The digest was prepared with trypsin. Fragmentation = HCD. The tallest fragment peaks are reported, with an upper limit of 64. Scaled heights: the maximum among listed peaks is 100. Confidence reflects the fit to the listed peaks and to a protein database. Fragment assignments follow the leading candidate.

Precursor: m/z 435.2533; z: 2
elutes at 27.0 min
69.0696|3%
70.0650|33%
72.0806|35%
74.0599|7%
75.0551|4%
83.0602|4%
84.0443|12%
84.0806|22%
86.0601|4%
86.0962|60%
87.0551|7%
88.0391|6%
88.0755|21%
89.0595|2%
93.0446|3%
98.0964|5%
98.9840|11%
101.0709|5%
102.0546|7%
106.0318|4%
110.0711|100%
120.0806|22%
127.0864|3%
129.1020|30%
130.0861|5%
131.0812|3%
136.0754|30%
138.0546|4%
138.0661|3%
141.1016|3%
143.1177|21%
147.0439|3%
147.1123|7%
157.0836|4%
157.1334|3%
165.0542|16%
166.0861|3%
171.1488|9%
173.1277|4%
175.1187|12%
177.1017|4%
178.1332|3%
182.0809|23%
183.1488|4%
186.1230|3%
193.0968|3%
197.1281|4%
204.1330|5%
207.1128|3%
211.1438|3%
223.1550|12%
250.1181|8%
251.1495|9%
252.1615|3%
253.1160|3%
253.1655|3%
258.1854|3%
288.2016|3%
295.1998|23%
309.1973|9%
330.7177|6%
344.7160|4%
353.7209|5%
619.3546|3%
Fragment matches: nothing assigned
Interpretation: no reliable match